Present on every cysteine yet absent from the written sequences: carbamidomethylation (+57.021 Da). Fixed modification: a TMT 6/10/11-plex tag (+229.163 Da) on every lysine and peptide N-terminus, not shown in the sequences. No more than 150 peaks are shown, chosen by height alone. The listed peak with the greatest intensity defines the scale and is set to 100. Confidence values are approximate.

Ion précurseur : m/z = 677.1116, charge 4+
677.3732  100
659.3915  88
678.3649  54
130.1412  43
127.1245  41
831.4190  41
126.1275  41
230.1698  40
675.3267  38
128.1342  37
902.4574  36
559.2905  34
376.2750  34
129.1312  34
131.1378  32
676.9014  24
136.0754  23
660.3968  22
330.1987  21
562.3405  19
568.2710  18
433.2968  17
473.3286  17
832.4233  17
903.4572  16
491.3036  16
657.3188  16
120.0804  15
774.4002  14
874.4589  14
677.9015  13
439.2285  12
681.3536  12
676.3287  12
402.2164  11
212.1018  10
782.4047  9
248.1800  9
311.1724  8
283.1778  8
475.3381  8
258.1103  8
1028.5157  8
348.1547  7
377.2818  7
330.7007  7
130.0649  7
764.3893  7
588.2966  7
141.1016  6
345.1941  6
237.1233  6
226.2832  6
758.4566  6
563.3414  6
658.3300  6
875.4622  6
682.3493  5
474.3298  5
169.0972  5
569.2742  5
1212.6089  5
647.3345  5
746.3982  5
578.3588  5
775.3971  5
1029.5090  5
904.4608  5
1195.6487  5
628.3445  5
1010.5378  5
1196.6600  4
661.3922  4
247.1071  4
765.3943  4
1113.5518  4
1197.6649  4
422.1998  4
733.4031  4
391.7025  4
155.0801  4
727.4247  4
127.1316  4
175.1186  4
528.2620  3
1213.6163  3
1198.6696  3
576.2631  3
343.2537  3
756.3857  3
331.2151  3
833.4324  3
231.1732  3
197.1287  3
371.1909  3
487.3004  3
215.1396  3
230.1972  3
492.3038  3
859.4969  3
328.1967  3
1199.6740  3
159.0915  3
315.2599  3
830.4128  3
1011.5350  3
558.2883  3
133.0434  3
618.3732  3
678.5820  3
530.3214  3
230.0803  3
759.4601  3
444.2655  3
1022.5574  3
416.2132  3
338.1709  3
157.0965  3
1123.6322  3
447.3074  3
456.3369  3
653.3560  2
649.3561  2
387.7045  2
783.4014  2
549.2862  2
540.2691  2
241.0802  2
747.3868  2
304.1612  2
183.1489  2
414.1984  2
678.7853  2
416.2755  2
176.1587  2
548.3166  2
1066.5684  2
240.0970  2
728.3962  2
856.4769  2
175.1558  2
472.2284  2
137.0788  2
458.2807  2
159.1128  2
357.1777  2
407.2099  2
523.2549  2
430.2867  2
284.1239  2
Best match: GDWSVGAPGGVQEITYTVPADK
Match confidence: almost certain, 99%
PTMs: only the fixed ones
Calculated monoisotopic mass: 2704.4114 Da
Mass error: +2.2 ppm
Intensity explained: 61%
Backbone bonds with an ion: 16 of 21
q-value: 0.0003
Protein: Far upstream element-binding protein 3 (FUBP3, Q96I24)
Taxon: Homo sapiens
Measured neutral mass: 2704.417 Da
Ions assigned: 126.1275 reporter ion, 127.1245 reporter ion, 127.1316 reporter ion, 128.1342 reporter ion, 129.1312 reporter ion, 130.1412 reporter ion, 131.1378 reporter ion, 136.0754 imm(Y), 137.0788 imm(Y) iso1, 141.1016 internal AP-CO, 155.0801 internal PG, 157.0965 internal VG, 159.0915 imm(W), 169.0972 internal AP, 197.1287 internal VP, 212.1018 internal PGG, 215.1396 internal IT, 230.1698 tag ion, 231.1732 tag ion iso1, 240.0970 internal QE-H2O, 258.1103 internal QE, 284.1239 internal PAD, 311.1724 internal PGGV, 330.1987 y4^2, 330.7007 y4^2 iso1, 357.1777 internal VQE, 371.1909 internal QEI, 376.2750 y1, 377.2818 y1 iso1, 402.2164 b2, 414.1984 internal GVQE, 439.2285 internal PGGVQ, 491.3036 y2, 492.3038 y2 iso1, 562.3405 y3, 563.3414 y3 iso1, 568.2710 internal PGGVQE, 569.2742 internal PGGVQE iso1, 588.2966 b3, 647.3345 a4, 657.3188 b4-H2O, 659.3915 y4, 660.3968 y4 iso1, 675.3267 b4, 676.3287 b4 iso1, 746.3982 a5, 756.3857 b5-H2O, 758.4566 y5, 759.4601 y5 iso1, 774.4002 b5, 775.3971 b5 iso1, 831.4190 b6, 832.4233 b6 iso1, 833.4324 b6 iso2, 859.4969 y6, 874.4589 a7, 875.4622 a7 iso1, 902.4574 b7, 903.4572 b7 iso1, 904.4608 b7 iso2, 1022.5574 y7, 1113.5518 b10, 1123.6322 y8, 1212.6089 b11, 1213.6163 b11 iso1

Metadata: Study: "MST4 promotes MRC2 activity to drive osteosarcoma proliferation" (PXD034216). Organism(s): Homo sapiens. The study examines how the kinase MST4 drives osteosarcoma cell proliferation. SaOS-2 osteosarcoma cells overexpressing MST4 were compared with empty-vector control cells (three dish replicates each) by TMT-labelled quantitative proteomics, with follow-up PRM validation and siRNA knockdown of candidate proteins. Cell pellets lysed in SDT buffer, FASP trypsin digestion, TMT 6-plex labelling, high-pH reverse-phase fractionation, nanoLC C18 separation, Orbitrap data-dependent top10 HCD acquisition in positive mode. Sample conditions: strain: SaOS-2; material: osteosarcoma cells; tmt mix: MST4 overexpression and empty vector control, three replicates each. The sample was digested using trypsin. Tandem mass spectra were obtained on Orbitrap Fusion by means of HCD fragmentation.